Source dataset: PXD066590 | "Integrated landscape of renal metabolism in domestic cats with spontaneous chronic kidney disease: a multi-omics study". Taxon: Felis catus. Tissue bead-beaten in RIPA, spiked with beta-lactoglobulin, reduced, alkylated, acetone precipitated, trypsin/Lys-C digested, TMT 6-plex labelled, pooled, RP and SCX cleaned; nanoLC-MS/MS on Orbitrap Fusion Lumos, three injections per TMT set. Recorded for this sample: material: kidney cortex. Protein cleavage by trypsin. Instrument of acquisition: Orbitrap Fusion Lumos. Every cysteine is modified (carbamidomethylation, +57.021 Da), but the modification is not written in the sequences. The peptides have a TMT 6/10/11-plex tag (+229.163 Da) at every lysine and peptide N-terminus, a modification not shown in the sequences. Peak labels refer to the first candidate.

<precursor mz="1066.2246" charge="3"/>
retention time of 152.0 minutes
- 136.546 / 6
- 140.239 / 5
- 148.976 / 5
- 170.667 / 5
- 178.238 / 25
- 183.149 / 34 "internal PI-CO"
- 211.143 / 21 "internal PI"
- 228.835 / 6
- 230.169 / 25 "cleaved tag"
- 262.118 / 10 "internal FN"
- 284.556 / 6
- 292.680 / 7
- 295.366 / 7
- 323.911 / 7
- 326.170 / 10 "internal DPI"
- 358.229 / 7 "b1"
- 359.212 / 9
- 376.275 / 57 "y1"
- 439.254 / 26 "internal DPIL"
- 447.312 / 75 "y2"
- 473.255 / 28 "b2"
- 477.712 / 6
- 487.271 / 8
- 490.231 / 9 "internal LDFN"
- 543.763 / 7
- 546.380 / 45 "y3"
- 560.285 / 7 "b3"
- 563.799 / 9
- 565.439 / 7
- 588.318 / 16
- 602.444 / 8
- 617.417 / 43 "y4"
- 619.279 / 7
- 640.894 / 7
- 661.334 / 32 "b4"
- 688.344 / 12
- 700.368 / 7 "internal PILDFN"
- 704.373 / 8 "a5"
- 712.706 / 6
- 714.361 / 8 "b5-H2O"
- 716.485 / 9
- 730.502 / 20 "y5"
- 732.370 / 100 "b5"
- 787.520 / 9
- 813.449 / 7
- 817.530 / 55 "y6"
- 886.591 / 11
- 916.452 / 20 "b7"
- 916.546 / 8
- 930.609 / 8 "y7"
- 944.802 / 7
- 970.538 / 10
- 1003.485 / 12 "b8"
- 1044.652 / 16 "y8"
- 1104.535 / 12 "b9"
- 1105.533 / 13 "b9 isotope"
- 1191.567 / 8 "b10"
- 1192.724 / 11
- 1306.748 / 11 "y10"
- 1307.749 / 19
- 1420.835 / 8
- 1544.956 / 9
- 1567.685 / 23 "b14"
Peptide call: QDSTAPSSTSSSSDPILDFNISLAVAK (firm)
PTMs: only the fixed ones; Molecular formula: C132[13C]8H228N32[15N]2O50; Calculated monoisotopic mass: 3195.6553 Da; Precursor mass error: -1.0 ppm; Share of listed intensity explained: 72%; Cleavages seen: 19 of 26; Protein match: Na(+)/H(+) exchange regulatory cofactor NHE-RF (SLC9A3R1, A0ABI8AF27); Protein positions: 313-339